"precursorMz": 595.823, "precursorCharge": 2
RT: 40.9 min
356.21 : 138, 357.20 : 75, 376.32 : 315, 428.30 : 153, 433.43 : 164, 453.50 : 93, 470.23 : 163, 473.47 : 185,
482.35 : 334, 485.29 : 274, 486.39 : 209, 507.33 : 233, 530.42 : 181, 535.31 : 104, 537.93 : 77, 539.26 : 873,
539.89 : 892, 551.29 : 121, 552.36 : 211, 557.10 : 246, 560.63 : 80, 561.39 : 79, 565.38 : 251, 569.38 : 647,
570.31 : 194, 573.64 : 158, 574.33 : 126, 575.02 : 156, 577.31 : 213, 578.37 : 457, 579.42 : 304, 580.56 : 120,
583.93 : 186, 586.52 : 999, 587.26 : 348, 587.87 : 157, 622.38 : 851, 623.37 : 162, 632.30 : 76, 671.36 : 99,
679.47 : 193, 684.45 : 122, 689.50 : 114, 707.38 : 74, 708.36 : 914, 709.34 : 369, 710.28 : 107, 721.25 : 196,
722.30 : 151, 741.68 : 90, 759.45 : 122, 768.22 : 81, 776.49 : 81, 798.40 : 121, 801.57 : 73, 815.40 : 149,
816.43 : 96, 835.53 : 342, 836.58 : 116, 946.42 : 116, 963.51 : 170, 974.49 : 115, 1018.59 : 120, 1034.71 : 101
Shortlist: {"NLQNVDMK[+229.1629]": "99%"}
Mods: a TMT 6/10/11-plex tag on K8
Chemical formula: C47[13C]4H88N13[15N]O16S
Calculated monoisotopic mass: 1189.6328 Da
Share of listed intensity explained: 43%
Bond coverage: 7 of 7
Measured neutral mass: 1189.631 Da
Stretches of unproven order: none
Peak assignments:
ion	m/z
y(1)	376.32
y(2)	507.33
y(3)	622.38
y(5)	835.53
y(6)	963.51
y(6)^2	482.35
y(7)^2	539.26
b(3)	356.21
b(4)	470.23
b(5)	569.38
b(6)	684.45
b(7)	815.40
b(5)-18	551.29
b(5)-17	552.36
b(7)-17	798.40
parent-18^2	586.52
b(5) 13C	570.31
y(3) 13C	623.37
b(7) 13C	816.43
y(5) 13C	836.58

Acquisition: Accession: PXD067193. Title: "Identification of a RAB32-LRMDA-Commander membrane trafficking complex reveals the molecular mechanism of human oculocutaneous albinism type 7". This sample is of Homo sapiens origin. enzyme=trypsin. Fragmentation method: CID. MS2 resolution: low (0.5 m/z tolerance).